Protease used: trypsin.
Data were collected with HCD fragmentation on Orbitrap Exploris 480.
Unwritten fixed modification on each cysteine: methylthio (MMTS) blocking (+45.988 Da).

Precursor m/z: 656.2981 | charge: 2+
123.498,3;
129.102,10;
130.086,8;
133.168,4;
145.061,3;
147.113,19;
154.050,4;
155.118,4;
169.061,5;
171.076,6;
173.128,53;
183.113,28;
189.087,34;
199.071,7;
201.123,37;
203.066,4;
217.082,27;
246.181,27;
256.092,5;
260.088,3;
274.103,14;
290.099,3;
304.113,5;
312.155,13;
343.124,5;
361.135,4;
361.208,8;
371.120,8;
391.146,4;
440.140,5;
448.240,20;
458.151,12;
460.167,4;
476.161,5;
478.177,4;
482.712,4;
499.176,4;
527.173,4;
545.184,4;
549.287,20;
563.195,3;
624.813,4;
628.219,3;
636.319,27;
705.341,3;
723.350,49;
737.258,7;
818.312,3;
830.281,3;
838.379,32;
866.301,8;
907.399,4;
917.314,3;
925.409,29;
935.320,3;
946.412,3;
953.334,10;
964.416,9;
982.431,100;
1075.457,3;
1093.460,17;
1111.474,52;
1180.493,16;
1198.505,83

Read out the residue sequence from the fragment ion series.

Precursor (2+) at m/z 656.2981: neutral mass 1310.582 Da.

y series, read from the C-terminus, beginning at water plus a proton (19.018):
y1 147.113: +128.095 = K
y2 246.181: +99.068 = V
y3 361.208: +115.027 = D
y4 448.240: +87.032 = S
y5 549.287: +101.047 = T
y6 636.319: +87.032 = S
y7 723.350: +87.031 = S
y8 838.379: +115.029 = D
y9 925.409: +87.030 = S
y10 982.431: +57.022 = G
y11 1111.474: +129.043 = E
y12 1198.505: +87.031 = S
Subtract the last y ion from the whole peptide (MH+): 113.08 = L/I

Sequence matched: ISEGSDSSTSDVK (theoretical mass 1310.584 Da). Telling L from I takes more than these masses.

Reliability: secure, 99%
Ion assignments: 147.113 is y1 | 246.181 is y2 | 361.208 is y3 | 448.240 is y4 | 549.287 is y5 | 636.319 is y6 | 723.350 is y7 | 838.379 is y8 | 925.409 is y9 | 982.431 is y10 | 1111.474 is y11 | 1198.505 is y12 | 201.123 is b2 | 129.102 is y1-H2O | 130.086 is y1-NH3 | 705.341 is y7-H2O | 907.399 is y9-H2O | 964.416 is y10-H2O | 482.712 is y10-H2O++ | 1093.460 is y11-H2O | 1180.493 is y12-H2O | 183.113 is b2-H2O | 312.155 is b3-H2O | 173.128 is a2 | 145.061 is internal-GS | 171.076 is internal-ST-H2O | 189.087 is internal-ST | 199.071 is internal-SE-H2O | 203.066 is internal-SD | 217.082 is internal-SE | 256.092 is internal-SEG-H2O | 260.088 is internal-GSD | 274.103 is internal-SEG | 290.099 is internal-SDS | 304.113 is internal-TSD | 361.135 is internal-SEGS | 391.146 is internal-DSST